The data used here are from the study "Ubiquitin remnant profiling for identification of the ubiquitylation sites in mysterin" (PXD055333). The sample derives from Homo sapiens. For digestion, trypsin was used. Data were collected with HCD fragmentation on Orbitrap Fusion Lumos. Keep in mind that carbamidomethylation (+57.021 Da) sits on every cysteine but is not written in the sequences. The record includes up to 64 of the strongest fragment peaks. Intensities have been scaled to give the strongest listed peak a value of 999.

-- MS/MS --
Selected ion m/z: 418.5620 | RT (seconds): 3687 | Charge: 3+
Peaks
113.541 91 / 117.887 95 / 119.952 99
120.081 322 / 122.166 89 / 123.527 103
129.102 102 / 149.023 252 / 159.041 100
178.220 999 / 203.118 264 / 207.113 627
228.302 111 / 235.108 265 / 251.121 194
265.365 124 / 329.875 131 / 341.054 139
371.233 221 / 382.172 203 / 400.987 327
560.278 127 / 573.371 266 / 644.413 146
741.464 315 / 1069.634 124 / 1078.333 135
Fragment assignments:
m/z 573.371: y4
m/z 644.413: y5 +A
m/z 741.464: y6 +P
m/z 371.233: y6^2+
m/z 235.108: b2 +SF
m/z 382.172: b3 +F
m/z 129.102: y1-H2O
m/z 207.113: a2
m/z 120.081: imm(F)
Interpretation: SFFMPAAK[+114.0429]LK
Estimated confidence: 0.90
Could also be: SFFMPAAKLK[+114.0429] (0.05)
Mods: a diglycine remnant of ubiquitin on K8; Calculated mass: 1252.6638 Da; Precursor error: +0.3 ppm; Intensity explained: 41%; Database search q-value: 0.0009; Source protein: Ubiquitin-like modifier-activating enzyme 1 (UBA1, P22314); Protein positions: 999-1008; Taxon: Homo sapiens